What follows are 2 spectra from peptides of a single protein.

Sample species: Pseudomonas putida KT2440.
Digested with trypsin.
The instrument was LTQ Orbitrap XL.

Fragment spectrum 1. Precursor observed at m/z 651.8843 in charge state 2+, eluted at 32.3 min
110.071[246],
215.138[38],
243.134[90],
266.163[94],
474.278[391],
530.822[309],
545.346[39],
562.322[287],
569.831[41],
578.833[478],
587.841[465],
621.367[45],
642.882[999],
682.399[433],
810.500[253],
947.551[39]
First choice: ELLHKHRLEK (secure)
Peak labels: 110.07 [imm H], 215.14 [a2], 243.13 [b2], 266.16 [internal HK], 474.28 [y7^2+], 530.82 [y8^2+], 545.35 [y4], 569.83 [b9-H2O^2+], 578.83 [b9^2+], 621.37 [b5], 642.88 [prec-H2O^2+], 682.40 [y5], 810.50 [y6], 947.55 [y7]

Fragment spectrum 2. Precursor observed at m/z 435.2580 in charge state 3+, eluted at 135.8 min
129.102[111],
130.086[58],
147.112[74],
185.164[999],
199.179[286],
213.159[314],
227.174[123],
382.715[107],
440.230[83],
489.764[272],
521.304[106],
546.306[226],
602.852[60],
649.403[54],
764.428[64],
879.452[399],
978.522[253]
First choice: VLIVDDKFNLK (secure)
Peak labels: 129.10 [y1-H2O], 130.09 [y1-NH3], 147.11 [y1], 185.16 [a2], 199.18 [internal LI-CO], 213.16 [b2], 227.17 [internal LI], 382.72 [y6^2+], 440.23 [y7^2+], 489.76 [y8^2+], 521.30 [y4], 546.31 [y9^2+], 602.85 [y10^2+], 649.40 [y5], 764.43 [y6], 879.45 [y7], 978.52 [y8]

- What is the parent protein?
  Inosine-5'-monophosphate dehydrogenase (guaB, Q88P22).

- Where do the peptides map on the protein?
  ELLHKHRLEK (172-181), VLIVDDKFNLK (182-192).

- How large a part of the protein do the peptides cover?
  Covered: 21 of 489 residues = 4%.